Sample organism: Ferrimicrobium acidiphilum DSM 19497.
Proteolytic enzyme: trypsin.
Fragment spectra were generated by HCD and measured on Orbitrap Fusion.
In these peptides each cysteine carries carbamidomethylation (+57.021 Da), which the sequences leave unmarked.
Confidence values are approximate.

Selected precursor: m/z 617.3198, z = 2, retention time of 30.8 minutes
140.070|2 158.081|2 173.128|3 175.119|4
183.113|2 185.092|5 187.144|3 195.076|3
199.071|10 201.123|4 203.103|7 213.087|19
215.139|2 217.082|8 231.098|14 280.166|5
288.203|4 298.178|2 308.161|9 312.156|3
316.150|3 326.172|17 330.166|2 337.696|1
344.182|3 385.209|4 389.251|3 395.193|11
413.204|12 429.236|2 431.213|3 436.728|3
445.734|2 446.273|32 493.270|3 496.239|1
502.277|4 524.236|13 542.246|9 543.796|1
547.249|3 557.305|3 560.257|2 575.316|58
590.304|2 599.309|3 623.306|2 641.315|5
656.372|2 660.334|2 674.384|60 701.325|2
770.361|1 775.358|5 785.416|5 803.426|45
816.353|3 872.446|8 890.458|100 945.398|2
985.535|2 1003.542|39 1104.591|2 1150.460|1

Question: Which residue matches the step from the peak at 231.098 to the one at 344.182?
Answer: Gap: 113.084 | Match: leucine or isoleucine (L/I) | Residue mass: 113.084

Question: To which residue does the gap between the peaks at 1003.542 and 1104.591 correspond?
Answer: The gap amounts to 101.049; the matching residue is threonine (T) at residue mass 101.048.

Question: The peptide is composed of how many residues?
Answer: Residues: 11.

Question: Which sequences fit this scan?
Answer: ETLSEVEGTLR (prob. 99%)

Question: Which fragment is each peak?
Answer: 890.458 y8, 674.384 y6, 575.316 y5, 803.426 y7, 1003.542 y9, 446.273 y4, 213.087 b2-H2O, 326.172 b3-H2O, 231.098 b2, 413.204 b4-H2O, 199.071 int SE-H2O, 542.246 b5-H2O, 872.446 y8-H2O, 217.082 int SE, 203.103 a2, 785.416 y7-H2O, 641.315 b6-H2O, 502.277 y9 2+, 175.119 y1, 201.123 int LS, 288.203 y2, 316.150 int SEV, 557.305 y5-H2O, 389.251 y3, 431.213 b4, 344.182 b3, 312.156 int LSE-H2O, 493.270 y9-H2O 2+, 436.728 y8-H2O 2+, 187.144 int TL-CO, 173.128 int LS-CO, 330.166 int LSE, 183.113 int LS-H2O, 560.257 b5, 445.734 y8 2+, 215.139 int TL, 429.236 int LSEV, 1104.591 y10, 985.535 y9-H2O, 656.372 y6-H2O, 543.796 y10-H2O 2+, 770.361 b7-H2O, 337.696 y6 2+
Looks chimeric with: RSSSEIDMEDFEYSR, 3+, precursor 617.60. Ions: 547.249 b5, 660.334 b6, 701.325 y5, 775.358 b7, 816.353 y6, 945.398 y7